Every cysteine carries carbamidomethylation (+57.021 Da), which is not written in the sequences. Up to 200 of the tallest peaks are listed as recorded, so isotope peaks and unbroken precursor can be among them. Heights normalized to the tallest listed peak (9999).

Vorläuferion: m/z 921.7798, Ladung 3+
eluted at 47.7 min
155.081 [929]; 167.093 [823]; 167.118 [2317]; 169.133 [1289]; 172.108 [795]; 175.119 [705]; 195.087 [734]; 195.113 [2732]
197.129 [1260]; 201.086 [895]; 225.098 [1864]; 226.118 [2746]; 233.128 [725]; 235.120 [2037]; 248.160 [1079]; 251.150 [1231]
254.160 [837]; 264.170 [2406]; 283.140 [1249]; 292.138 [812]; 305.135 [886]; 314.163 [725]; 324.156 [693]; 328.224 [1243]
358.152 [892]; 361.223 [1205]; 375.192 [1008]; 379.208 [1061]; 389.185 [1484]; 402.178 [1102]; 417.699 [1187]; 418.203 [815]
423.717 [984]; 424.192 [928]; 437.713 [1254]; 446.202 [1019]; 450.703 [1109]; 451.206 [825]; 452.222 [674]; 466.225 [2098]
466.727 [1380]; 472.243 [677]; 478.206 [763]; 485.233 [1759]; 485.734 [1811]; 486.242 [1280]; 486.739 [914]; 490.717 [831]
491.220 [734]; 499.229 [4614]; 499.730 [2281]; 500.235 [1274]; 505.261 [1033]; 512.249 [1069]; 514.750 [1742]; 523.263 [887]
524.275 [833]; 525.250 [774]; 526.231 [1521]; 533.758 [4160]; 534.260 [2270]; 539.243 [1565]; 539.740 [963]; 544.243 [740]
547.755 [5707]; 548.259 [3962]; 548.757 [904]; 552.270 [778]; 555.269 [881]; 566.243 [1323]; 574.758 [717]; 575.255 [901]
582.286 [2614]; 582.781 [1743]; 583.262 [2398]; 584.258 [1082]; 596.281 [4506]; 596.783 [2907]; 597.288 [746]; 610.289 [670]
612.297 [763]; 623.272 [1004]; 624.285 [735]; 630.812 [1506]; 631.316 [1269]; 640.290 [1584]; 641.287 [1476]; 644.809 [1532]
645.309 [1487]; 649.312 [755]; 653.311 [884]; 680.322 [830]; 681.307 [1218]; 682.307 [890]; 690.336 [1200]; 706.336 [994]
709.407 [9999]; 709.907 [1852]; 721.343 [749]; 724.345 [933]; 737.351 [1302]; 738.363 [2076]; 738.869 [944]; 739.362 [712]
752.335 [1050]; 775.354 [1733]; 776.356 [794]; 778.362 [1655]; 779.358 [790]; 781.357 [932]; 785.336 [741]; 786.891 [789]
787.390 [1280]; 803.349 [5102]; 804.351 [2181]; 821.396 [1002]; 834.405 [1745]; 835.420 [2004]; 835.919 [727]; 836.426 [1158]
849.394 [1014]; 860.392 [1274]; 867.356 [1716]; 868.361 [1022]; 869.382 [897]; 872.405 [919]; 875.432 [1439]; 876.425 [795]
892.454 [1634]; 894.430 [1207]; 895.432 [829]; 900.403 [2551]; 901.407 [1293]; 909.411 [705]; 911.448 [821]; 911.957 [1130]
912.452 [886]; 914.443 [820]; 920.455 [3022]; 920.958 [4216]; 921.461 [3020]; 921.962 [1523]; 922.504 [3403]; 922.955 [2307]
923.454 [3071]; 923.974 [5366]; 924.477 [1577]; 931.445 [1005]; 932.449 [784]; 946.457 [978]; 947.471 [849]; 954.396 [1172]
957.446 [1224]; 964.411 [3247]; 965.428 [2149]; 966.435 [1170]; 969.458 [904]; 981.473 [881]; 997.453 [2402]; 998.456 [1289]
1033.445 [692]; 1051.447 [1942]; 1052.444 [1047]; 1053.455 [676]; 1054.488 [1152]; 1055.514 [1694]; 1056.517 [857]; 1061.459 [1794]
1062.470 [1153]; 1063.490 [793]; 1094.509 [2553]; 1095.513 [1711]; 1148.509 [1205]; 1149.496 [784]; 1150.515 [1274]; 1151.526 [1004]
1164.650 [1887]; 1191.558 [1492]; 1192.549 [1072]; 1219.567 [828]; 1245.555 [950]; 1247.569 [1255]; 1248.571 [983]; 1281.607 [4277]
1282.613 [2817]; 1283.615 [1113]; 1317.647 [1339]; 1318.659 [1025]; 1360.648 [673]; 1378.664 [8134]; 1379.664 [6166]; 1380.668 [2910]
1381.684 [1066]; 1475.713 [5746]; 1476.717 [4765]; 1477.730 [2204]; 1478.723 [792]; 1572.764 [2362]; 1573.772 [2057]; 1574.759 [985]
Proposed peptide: YGPQYGHPPPPPPPPEYGPHADSPVL
Certainty: confident, 99%
Molecular formula: C131H179N31O36
Share of listed intensity explained: 41%
Bonds covered: 13 of 25
From protein: Heterogeneous nuclear ribonucleoprotein L (HNRNPL, P14866)
Organism: Homo sapiens
Order not shown by the fragments: Y1-Q4, Y5-H7, P15-E16, P19-S23, P24-L26
Annotation:
internal GPQ 283.14
internal GHP 292.14
internal PPE 324.16
y(3)+ 328.22
internal YGH 358.15
internal PQY 389.19
b(7)++ 402.18
b(4)+ 446.20
b(8)++ 450.70
b(8)++ isotope 451.21
b(9)-NH3++ 490.72
b(9)-NH3++ isotope 491.22
b(9)++ 499.23
b(9)++ isotope 499.73
b(9)++ 2nd isotope 500.24
b(10)-NH3++ 539.24
b(10)-NH3++ isotope 539.74
internal PPEYG 544.24
b(10)++ 547.76
b(10)++ isotope 548.26
b(10)++ 2nd isotope 548.76
internal PQYGH 583.26
b(11)++ 596.28
b(11)++ isotope 596.78
b(11)++ 2nd isotope 597.29
b(12)++ 644.81
b(12)++ isotope 645.31
y(14)++ 738.36
y(14)++ isotope 738.87
a(7)+ 775.35
a(7)+ isotope 776.36
b(7)-H2O+ 785.34
y(15)++ 786.89
y(15)++ isotope 787.39
b(7)+ 803.35
b(7)+ isotope 804.35
y(8)+ 835.42
y(8)+ isotope 836.43
a(8)+ 872.41
y(9)+ 892.45
b(8)+ 900.40
b(8)+ isotope 901.41
y(18)-H2O++ 923.45
a(9)+ 969.46
b(9)+ 997.45
b(9)+ isotope 998.46
y(10)+ 1055.51
y(10)+ isotope 1056.52
b(10)+ 1094.51
b(10)+ isotope 1095.51
b(11)+ 1191.56
y(12)+ 1281.61
y(12)+ isotope 1282.61
y(12)+ 2nd isotope 1283.62
y(13)-H2O+ 1360.65
y(13)+ 1378.66
y(13)+ isotope 1379.66
y(13)+ 2nd isotope 1380.67
y(14)+ 1475.71
y(14)+ isotope 1476.72
y(14)+ 2nd isotope 1477.73
y(14)+ 3rd isotope 1478.72
y(15)+ 1572.76
y(15)+ isotope 1573.77

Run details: The sample material stems from Homo sapiens. Conditions of this sample: strain: HEK-293; material: cells; method: Q Exactive shotgun LC-MS/MS. The technique used to fragment the peptides was HCD.